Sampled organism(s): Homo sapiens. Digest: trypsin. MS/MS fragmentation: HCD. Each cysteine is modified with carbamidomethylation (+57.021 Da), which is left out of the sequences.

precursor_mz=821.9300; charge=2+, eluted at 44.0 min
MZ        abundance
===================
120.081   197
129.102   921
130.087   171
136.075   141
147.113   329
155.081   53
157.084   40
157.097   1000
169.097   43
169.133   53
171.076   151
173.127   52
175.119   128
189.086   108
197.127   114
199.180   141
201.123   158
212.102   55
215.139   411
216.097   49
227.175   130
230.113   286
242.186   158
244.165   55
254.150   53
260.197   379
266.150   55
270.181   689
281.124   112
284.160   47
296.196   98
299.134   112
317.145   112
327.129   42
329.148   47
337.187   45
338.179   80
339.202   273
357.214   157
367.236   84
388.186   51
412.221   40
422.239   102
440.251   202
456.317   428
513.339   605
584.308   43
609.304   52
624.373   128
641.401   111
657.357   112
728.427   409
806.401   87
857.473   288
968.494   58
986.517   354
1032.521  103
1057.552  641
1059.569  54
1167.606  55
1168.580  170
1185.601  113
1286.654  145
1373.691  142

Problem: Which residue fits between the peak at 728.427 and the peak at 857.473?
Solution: The peaks are 129.046 apart, matching glutamate (E) with residue mass 129.043.

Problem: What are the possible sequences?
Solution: (carb)-LLSTQAEESQGPVLK
Conf.: strong, 90%

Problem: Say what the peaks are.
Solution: 147.113 is y1 | 260.197 is y2 | 456.317 is y4 | 513.339 is y5 | 641.401 is y6 | 728.427 is y7 | 857.473 is y8 | 986.517 is y9 | 1057.552 is y10 | 1185.601 is y11 | 1286.654 is y12 | 1373.691 is y13 | 157.097 is b1 | 270.181 is b2 | 357.214 is b3 | 657.357 is b6 | 130.087 is y1-17 | 624.373 is y6-17 | 1167.606 is y11-18 | 1168.580 is y11-17 | 584.308 is y11-18^2 | 339.202 is b3-18 | 440.251 is b4-18 | 129.102 is a1 | 242.186 is a2 | 155.081 is int GP | 169.133 is int PV-28 | 171.076 is int ST-18 | 173.127 is int LS-28 | 189.086 is int ST | 197.127 is int PV | 201.123 is int LS | 212.102 is int TQ-18 | 216.097 is int SQ | 230.113 is int TQ | 254.150 is int GPV | 299.134 is int STQ-18 | 317.145 is int STQ | 329.148 is int QAE | 367.236 is int GPVL